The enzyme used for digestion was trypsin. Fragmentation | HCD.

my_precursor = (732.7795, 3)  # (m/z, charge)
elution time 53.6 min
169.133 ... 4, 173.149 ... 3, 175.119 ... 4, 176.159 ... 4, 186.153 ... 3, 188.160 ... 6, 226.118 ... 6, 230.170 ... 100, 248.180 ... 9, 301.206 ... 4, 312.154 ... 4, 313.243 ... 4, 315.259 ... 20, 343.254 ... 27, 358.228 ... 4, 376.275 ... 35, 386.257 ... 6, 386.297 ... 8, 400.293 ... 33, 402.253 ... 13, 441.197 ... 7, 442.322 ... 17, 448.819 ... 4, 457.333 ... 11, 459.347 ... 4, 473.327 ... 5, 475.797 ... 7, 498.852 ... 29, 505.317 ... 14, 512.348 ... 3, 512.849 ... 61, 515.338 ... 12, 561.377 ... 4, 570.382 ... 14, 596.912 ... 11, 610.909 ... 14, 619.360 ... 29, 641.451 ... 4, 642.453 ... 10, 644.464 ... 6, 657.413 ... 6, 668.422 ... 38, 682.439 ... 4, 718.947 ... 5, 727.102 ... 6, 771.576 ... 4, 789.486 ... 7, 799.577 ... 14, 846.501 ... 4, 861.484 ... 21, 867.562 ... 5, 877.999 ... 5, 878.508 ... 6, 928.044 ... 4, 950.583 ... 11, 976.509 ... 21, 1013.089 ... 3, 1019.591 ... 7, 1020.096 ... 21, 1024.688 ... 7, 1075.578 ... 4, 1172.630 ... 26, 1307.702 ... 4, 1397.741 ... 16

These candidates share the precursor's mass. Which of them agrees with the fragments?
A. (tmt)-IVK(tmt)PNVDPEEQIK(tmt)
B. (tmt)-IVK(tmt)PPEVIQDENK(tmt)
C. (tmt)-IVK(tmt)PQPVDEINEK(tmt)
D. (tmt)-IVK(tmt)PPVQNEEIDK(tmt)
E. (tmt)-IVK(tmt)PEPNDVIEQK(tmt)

Final answer: C, (tmt)-IVK(tmt)PQPVDEINEK(tmt).

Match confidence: 99%
Ions assigned:
226.118  int(PQ)
230.170  whole tag
312.154  int(PVD)
315.259  a1
343.254  b1
376.275  y1
400.293  b3++
441.197  int(PVDE)
442.322  b2
448.819  b4++
457.333  int(VK(tmt))
505.317  y2
512.849  b5++
561.377  b6++
610.909  b7++
619.360  y3
668.422  b8++
682.439  int(VK(tmt)PQ)
727.102  precursor-NH3+++
771.576  a3
789.486  b10++
799.577  b3
846.501  b11++
861.484  y5
877.999  y11++
878.508  y11++ M+1
976.509  y6
1024.688  b5
1075.578  y7
1172.630  y8
1397.741  y10